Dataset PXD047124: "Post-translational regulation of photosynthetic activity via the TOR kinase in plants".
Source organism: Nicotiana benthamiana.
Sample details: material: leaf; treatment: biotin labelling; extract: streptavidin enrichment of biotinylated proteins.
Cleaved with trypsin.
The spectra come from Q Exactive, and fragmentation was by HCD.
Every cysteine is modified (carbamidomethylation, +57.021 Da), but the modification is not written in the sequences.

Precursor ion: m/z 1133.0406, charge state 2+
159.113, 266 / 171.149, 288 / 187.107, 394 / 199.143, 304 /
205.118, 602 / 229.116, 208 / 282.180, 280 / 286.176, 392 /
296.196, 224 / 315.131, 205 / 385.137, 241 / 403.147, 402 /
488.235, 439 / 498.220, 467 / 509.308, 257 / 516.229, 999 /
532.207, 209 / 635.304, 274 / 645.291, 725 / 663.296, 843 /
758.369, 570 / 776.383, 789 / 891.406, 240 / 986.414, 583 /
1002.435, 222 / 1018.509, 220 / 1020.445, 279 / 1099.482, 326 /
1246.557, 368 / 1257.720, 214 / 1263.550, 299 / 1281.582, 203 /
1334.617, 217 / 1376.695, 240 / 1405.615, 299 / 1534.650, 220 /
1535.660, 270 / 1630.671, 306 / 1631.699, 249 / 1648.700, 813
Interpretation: GTEDLFLDENEAAEGGLLSVVS
Match probability: 0.99
Alternatives: none found
Calculated mass: 2264.0696 Da
Error: -1.3 ppm
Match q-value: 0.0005
Source protein: PRA1 family protein (LOC104215559, A0A1U7VBF1)
Fragment annotation: 171.149 -> internal VV-CO; 187.107 -> y2-H2O; 199.143 -> internal VV; 205.118 -> y2; 229.116 -> internal DL; 286.176 -> y3-H2O; 315.131 -> internal NEA; 385.137 -> b4-H2O; 403.147 -> b4; 488.235 -> a5; 498.220 -> b5-H2O; 516.229 -> b5; 635.304 -> a6; 645.291 -> b6-H2O; 663.296 -> b6; 758.369 -> b7-H2O; 776.383 -> b7; 891.406 -> b8; 1002.435 -> b9-H2O; 1020.445 -> b9; 1263.550 -> b11; 1405.615 -> b13; 1534.650 -> b14; 1535.660 -> b14 iso1; 1630.671 -> b16-H2O; 1648.700 -> b16